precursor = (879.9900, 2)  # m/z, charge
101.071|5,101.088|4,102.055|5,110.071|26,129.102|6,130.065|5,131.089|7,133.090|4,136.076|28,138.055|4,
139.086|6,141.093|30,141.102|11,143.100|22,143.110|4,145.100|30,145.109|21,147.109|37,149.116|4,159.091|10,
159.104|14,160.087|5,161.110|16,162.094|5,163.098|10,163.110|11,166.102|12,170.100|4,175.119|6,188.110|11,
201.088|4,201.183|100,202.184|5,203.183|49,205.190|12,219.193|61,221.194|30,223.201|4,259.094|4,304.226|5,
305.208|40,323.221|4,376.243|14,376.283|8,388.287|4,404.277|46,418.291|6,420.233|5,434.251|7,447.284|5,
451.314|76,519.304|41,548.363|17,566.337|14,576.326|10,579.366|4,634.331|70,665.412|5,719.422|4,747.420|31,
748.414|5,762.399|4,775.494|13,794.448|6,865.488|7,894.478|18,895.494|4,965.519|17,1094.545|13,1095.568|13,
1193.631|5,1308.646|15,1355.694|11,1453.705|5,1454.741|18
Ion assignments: 102.06 -> Imm-E | 305.21 -> whole tag | 376.28 -> a1 | 404.28 -> b1 | 451.31 -> y1 | 519.30 -> b2 | 566.34 -> y2 | 634.33 -> b3 | 665.41 -> y3 | 719.42 -> a4 | 747.42 -> b4 | 794.45 -> y4 | 865.49 -> y5 | 894.48 -> b5 | 965.52 -> b6 | 1094.55 -> b7 | 1193.63 -> b8 | 1308.65 -> b9 | 1355.69 -> y9
Candidate sequences: {"[iTRAQ8plex]-VDDIFAEVDK[iTRAQ8plex]": 0.99}
Modifications: an iTRAQ 8-plex tag on the N-terminus and an iTRAQ 8-plex tag on K10
Share of listed intensity explained: 36%
Bonds covered: 9 of 9
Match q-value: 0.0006
Organism: Trichinella pseudospiralis
Measured neutral mass: 1757.965 Da
Order not shown by the fragments: none

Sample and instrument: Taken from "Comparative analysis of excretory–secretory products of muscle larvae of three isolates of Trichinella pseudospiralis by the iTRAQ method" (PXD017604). This one is from Trichinella pseudospiralis. ES proteins digested enzymatically, labelled with iTRAQ (113/117 USA, 114/118 AUS, 115/119 RUS), pooled and fractionated; LC-MS/MS on Q Exactive. Experimental condition: material: excretory-secretory products of muscle larvae; time: muscle larva stage; isolates mixed: USA, Australia, Russia (2 channels each). Peptides were produced with trypsin as the protease. Instrument used: Q Exactive.